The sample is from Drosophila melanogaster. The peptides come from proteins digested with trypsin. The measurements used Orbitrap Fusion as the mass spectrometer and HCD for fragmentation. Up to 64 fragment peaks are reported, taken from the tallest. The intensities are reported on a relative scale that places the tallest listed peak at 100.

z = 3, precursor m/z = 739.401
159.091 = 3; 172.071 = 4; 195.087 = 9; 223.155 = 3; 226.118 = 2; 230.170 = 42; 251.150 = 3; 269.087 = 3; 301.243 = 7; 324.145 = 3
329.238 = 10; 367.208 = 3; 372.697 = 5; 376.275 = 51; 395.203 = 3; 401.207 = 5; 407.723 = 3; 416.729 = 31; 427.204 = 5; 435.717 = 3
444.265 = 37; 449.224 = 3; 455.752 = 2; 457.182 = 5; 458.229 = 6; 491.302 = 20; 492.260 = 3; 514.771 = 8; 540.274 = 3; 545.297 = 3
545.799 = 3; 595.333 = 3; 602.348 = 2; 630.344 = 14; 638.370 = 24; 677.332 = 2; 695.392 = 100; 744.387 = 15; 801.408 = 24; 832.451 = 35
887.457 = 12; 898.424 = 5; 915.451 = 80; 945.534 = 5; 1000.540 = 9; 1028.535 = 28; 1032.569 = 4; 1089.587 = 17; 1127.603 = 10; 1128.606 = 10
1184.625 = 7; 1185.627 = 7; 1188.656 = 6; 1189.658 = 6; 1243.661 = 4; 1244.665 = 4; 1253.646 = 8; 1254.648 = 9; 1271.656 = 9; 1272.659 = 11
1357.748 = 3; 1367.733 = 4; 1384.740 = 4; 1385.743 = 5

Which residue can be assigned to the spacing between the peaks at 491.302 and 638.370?
It works out to 147.068, which fits phenylalanine (F) (residue mass 147.068).

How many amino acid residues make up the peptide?
Residue count: 16.

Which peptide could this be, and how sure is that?
(+229.16)-VDWNGNIVGSLHGFDK(+229.16)
Confidence in the match: 99%
Other contenders: none in contention

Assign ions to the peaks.
159.091 is Imm-W; 172.071 is int(NG); 195.087 is int(HG); 223.155 is int(LH-CO); 230.170 is whole tag; 251.150 is int(LH); 301.243 is a1; 329.238 is b1; 376.275 is y1; 395.203 is int(GSLH); 407.723 is y5-H2O++; 416.729 is y5++; 444.265 is b2; 457.182 is int(HGFD); 491.302 is y2; 545.297 is y8++; 545.799 is y8++ 13C; 602.348 is a3; 630.344 is b3; 638.370 is y3; 695.392 is y4; 744.387 is b4; 801.408 is b5; 832.451 is y5; 887.457 is a6; 898.424 is b6-NH3; 915.451 is b6; 945.534 is y6; 1000.540 is a7; 1028.535 is b7; 1032.569 is y7; 1089.587 is y8; 1127.603 is b8; 1128.606 is b8 13C; 1184.625 is b9; 1185.627 is b9 13C; 1188.656 is y9; 1189.658 is y9 13C; 1243.661 is a10; 1244.665 is a10 13C; 1253.646 is b10-H2O; 1254.648 is b10-H2O 13C; 1271.656 is b10; 1272.659 is b10 13C; 1384.740 is b11; 1385.743 is b11 13C